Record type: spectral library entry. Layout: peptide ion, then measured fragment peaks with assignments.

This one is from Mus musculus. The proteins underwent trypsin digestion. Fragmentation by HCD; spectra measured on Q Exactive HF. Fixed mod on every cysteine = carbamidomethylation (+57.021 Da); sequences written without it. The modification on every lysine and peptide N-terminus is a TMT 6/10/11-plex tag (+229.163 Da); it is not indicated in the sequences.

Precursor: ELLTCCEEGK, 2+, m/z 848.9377
133.043 554 immonium C(cam)
138.055 195
173.150 782
175.119 201
175.156 153
176.160 556
178.065 155
186.153 731
188.160 1009
214.082 1230
214.088 787
229.167 193
230.170 9999 tag ion
230.177 879
248.181 1683
262.086 199 int. TC
301.207 234
301.429 718
330.270 165
331.217 2250 a1
359.212 6337 b1
376.275 1429 y1
382.167 208
386.297 228
414.292 633
419.123 157 int. CEE
433.297 2942 y2
444.302 1743 a2
472.278 230
472.297 5209 b2
485.365 158
513.360 210
557.386 596 a3
562.340 1559 y3
585.381 2700 b3
642.401 233
668.418 503 b4-H2O
673.372 220 y4-H2O
686.430 949 b4
691.383 643 y4
729.316 155
759.370 265
818.464 167 a5
833.401 152 y5-H2O
846.460 453 b5
851.414 876 y5
885.588 236
978.497 236 a6
994.420 158 y6-NH3
1006.489 257 b6
1011.446 1017 y6
1068.463 156
1086.714 185
1107.537 176 a7
1112.491 1013 y7
1135.531 428 b7
1225.570 247 y8
1264.574 462 b8
1321.593 153 b9
1338.655 241 y9
1538.737 509
1539.742 1003
1541.748 388
1542.747 476
Confidence in the match: 0.99

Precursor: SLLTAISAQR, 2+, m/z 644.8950
120.081 338
136.076 405
158.092 1593 y1-NH3
159.077 942 int. SA
173.150 357
175.119 8280 y1
176.160 518
186.153 840
188.160 1390
200.103 732 int. AQ
201.124 983 int. IS
226.119 428
227.103 339
227.176 313 int. LL
230.170 9999 tag ion
230.177 873
248.181 3134
248.187 464
252.098 637
254.150 323
268.141 862
268.166 676
269.125 1199 int. SAQ-H2O
286.151 1954 y2-NH3
287.135 385 int. SAQ
289.207 1354 a1
301.244 688
301.424 3005
303.178 407 y2
317.202 4660 b1
329.239 936
340.161 834
357.188 895 y3-NH3
374.214 764 y3
376.276 1081
381.250 727
399.261 368 int. LLTA
402.291 1601 a2
430.286 4199 b2
442.322 1466
461.246 790 y4
468.282 381
513.360 1660
515.376 386 a3
543.371 3625 b3
574.332 608 y5
600.394 420
626.408 1566 b4-H2O
687.460 333 a5
697.446 1321 b5-H2O
715.455 5502 b5
727.553 837
727.587 376
746.415 1964 y7
828.542 1460 b6
859.500 1904 y8
897.561 686 b7-H2O
915.572 948 b7
972.585 982 y9
1059.616 1299
1113.634 364
1130.651 1899
1131.653 3086
1134.660 2624
Confidence in the match: 0.99

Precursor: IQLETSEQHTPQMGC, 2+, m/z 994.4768
138.055 1645
144.066 748
173.150 470
175.119 718
179.049 2727 y1
186.077 1424
188.160 635
198.124 1402
203.331 370
204.087 402
221.104 713
226.119 8066
228.063 400
230.171 9999 tag ion
230.177 749
236.070 2763 y2
239.114 437
248.181 4004
301.420 1013
301.430 2885
309.156 443 int. TPQ-H2O
315.259 2402 a1
323.935 370
327.166 421 int. TPQ
328.258 372
343.254 2949 b1
357.159 484 int. PQM
367.111 1579 y3
376.276 1525
378.200 461
382.167 421
456.340 447
471.313 3181 b2
477.157 410 y4-H2O
489.359 486
536.089 400
543.370 397
556.403 429 a3
584.397 2235 b3
592.222 1366 y5
652.422 467
679.325 371
713.439 3203 b4
724.554 992
796.476 448 b5-H2O
814.488 1548 b5
843.209 387
883.511 569 b6-H2O
901.522 572 b6
902.522 702
988.909 411
1012.549 455 b7-H2O
1030.561 1595 b7
1031.564 2049 b7 M+1
1047.588 789
1131.626 695
1158.620 1795 b8
1159.626 3925
1398.131 433
1648.904 384
1779.226 437
1966.007 479
1968.339 388
1997.921 380
Confidence in the match: 0.99

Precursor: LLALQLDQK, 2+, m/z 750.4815
120.349 287
145.088 247
164.940 258
173.150 486
185.654 262
188.160 400
220.517 327
229.167 322
230.170 9999 tag ion
230.177 462
244.376 267
248.181 1323
254.624 242
283.033 264
286.151 285
297.407 252
301.430 2076
315.259 2168 a1
323.909 977
343.254 5162 b1
376.276 2387 y1
409.566 239
456.338 2638 b2
487.308 425 y2-NH3
490.883 266
504.334 3382 y2
516.704 428
527.376 3671 b3
530.393 272
536.693 412
612.656 1091
619.361 560 y3
619.541 281
630.665 1382
640.460 1850 b4
654.549 283
725.509 522
732.444 579 y4
768.518 1543 b5
797.932 275
860.505 325 y5
900.433 267
913.237 271
941.854 244
973.586 365 y6
996.628 545 b7
1044.629 361 y7
1157.706 359 y8
Confidence in the match: 0.99

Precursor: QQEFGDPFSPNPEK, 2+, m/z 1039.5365
121.781 634
121.837 683
122.502 719
123.032 686
125.382 776
147.950 797
165.010 662
176.160 1454
208.552 678
212.103 742
230.171 8993 tag ion
230.176 1226
232.542 746
235.712 726
238.679 728
241.164 821
248.181 3557
251.789 689
281.971 769
301.428 9999
306.662 895
330.234 1546 a1
358.229 1735 b1
376.276 2882 y1
413.280 695
418.670 740
445.519 852
455.503 842
463.890 837
486.287 960 b2
602.371 5380 y3
615.332 1250 b3
635.848 861
696.532 728
725.507 3601
800.304 879
811.521 712
813.466 874 y5
869.881 732
917.187 845
934.447 7557 b6
1138.694 772
1144.621 1371 y8
1583.436 933
1826.867 877
1861.024 761
1867.321 938
1981.694 1269
Confidence in the match: 0.99